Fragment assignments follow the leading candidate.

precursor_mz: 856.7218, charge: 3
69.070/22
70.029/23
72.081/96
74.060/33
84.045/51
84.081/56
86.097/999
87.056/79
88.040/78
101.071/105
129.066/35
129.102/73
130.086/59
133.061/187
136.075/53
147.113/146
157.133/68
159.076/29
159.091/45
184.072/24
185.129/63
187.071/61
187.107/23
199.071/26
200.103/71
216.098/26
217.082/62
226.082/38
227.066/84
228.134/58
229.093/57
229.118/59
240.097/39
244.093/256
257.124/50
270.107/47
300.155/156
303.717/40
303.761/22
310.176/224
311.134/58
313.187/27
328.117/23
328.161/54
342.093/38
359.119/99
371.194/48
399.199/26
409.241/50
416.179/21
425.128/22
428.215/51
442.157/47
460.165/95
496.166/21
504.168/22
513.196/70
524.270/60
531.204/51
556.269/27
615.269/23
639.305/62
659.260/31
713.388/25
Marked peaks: Imm-L/I = 86.097, b(2) = 244.093, y(2) = 310.176, AID internal = 300.155, y(1) = 147.113, Imm-Q = 101.071, b(3) = 359.119, Imm-V = 72.081, b(4) = 460.165, b(2)-NH3 = 227.066, Imm-N = 87.056, a(1) = 88.040, y(1)-H2O = 129.102, AQ internal = 200.103, b(5)-H2O = 513.196, AI-CO internal = 157.133, AI internal = 185.129, DT internal = 217.082, y(5) = 639.305, DA internal = 187.071, y(4) = 524.270, y(1)-NH3 = 130.086, ID internal = 229.118, LN internal = 228.134, NN internal = 229.093, Imm-K-NH3 = 84.081, AQQ internal = 328.161, Imm-Y = 136.075, Imm-Q-NH3 = 84.045, QAID internal = 428.215, b(5) = 531.204, QQ internal = 257.124, y(3) = 409.241, AIDA internal = 371.194, b(4)-H2O = 442.157, Imm-W = 159.091, b(2)-H2O = 226.082, b(3)-NH3 = 342.093, y(1)^2+ = 74.060, b(6) = 659.260, GT internal = 159.076, QAI internal = 313.187, AQQA internal = 399.199, a(2) = 216.098, DT-H2O internal = 199.071, SWDD internal = 504.168, QDTA internal = 416.179
Candidate sequences: {"DQDTAQQAIDALNNGTSWDDVYK": "90%"}
PTMs: none
Molecular formula: C108H162N30O43
Share of listed intensity explained: 86%
Backbone bonds with an ion: 10 of 22
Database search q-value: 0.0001
Protein match: Foldase protein PrsA (prsA, A0A3F3H1Q2)
Neutral mass: 2567.144 Da

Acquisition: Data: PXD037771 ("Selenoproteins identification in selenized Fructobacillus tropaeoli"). The sample was prepared from Fructobacillus tropaeoli. Sample conditions: strain: CRL 2034; material: cell-free extract; medium: MRSf; time: 24 h growth; extract: size-exclusion chromatography selenium peak fraction, trypsin digest. Cleaved with trypsin. For these measurements the instrument was Q Exactive HF and fragmentation was done by HCD.